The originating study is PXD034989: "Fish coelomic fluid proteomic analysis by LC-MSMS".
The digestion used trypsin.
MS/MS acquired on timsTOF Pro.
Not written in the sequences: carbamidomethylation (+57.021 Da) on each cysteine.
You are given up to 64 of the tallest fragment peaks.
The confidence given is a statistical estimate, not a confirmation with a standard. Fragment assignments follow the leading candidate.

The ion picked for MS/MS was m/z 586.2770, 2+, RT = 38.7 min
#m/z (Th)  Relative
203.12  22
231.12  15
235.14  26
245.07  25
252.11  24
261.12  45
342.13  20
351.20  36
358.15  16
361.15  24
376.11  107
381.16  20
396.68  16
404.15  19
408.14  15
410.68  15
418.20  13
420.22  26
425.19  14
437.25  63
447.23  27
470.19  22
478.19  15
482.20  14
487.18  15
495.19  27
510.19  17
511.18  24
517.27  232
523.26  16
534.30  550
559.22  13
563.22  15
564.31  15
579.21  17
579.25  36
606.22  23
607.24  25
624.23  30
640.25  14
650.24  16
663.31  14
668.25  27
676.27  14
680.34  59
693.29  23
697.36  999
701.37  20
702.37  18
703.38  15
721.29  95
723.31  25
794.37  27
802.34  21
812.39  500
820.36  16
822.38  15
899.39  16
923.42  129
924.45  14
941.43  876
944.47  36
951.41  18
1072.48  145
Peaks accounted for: 437.25 y3 | 534.30 y4 | 697.36 y5 | 812.39 y6 | 941.43 y7 | 1072.48 y8 | 231.12 b2 | 420.22 y3-NH3 | 517.27 y4-NH3 | 680.34 y5-NH3 | 923.42 y7-H2O | 203.12 a2 | 245.07 int(ED) | 261.12 int(YP) | 376.11 int(MED) | 408.14 int(EDY)
Shortlist:
1) VMEDYPYVR	near certain, 99%
Chemical formula: C53H78N12O16S
Share of listed intensity explained: 79%
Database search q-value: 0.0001
Source protein: Alpha-2-macroglobulin isoform X1 (LOC106612540, A0ABM3FAX4)